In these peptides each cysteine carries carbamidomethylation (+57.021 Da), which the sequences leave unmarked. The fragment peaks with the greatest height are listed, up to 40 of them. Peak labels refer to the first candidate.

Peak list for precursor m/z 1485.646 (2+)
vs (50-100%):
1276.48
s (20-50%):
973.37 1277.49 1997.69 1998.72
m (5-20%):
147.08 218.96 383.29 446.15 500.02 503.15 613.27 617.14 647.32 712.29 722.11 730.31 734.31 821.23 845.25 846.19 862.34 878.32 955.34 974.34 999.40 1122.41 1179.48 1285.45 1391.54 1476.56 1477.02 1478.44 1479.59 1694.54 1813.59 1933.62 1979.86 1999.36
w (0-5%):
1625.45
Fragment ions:
446.15  y4
503.15  y5 +G
647.32  y7 +GS
734.31  y8 +S
821.23  y9 +S
878.32  y10 +G
1122.41  y12 +PF
1179.48  y13 +G
1276.48  y14 +P
1391.54  y15 +D
1478.44  y16 +S
1625.45  y17 +M(ox)
1813.59  y19 +TS
1997.69  y21 +PS
999.40  y21^2
1285.45  y26^2
617.14  b6
730.31  b7 +L
845.25  b8 +D
973.37  b9 +Q
1694.54  b16
1979.86  y21-H2O
712.29  b7-H2O
955.34  b9-H2O
1476.56  prec-H2O^2
846.19  b8 isotope
974.34  b9 isotope
1277.49  y14 isotope
1998.72  y21 isotope
Hits: {"VSVDSELDQPSTSM(ox)SDPGPFGSSGSGPSSR": "99%"}
Modifications: oxidation on M14 | Elemental formula: C120H188N34O52S | Matched intensity: 82% | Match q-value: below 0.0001 | Taxon: Mus musculus | Observed mass: 2969.277 Da

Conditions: The sample was obtained from Mus musculus. HA immunoprecipitation, on-bead/in-solution tryptic digestion, StageTip cleanup; 50 cm EASY-Spray C18, 190 min gradient on Ultimate 3000 coupled to Orbitrap Fusion Lumos, HCD with ion trap MS2. Digestion of the proteins employed trypsin. Instrument used: Orbitrap Fusion Lumos. Fragmentation used: HCD. Fragment tolerance: 0.5 m/z.